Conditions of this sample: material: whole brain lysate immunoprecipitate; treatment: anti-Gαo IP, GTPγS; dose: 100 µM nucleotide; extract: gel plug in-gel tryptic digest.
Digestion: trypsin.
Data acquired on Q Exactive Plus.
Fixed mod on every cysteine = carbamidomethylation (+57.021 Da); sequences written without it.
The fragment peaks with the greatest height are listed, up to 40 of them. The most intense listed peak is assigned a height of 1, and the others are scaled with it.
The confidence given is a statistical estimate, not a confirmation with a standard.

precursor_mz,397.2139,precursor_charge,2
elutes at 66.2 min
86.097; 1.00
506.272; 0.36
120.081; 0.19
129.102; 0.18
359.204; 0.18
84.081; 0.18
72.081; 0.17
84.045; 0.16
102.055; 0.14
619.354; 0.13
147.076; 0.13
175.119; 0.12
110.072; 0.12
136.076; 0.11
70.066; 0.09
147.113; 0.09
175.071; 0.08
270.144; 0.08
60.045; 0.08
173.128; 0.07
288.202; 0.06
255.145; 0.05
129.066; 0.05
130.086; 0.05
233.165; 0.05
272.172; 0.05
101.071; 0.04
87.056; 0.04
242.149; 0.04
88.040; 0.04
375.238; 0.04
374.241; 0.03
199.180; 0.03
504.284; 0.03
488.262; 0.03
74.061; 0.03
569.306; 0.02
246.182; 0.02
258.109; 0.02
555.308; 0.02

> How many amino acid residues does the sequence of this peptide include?
7 amino acid residues.

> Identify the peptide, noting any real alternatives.
SSLFSPR (confidence 99%)

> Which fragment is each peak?
- 60.05: a1
- 70.07: immonium P
- 86.10: immonium L/I
- 120.08: immonium F
- 147.08: a2
- 175.07: b2
- 175.12: y1
- 255.15: y2-NH3
- 270.14: b3-H2O
- 272.17: y2
- 359.20: y3
- 488.26: y4-H2O
- 506.27: y4
- 619.35: y5

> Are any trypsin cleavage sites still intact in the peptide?
The peptide contains none.

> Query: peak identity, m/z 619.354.
m/z 619.354 is y5: the last 5 residues (LFSPR), charge 1+.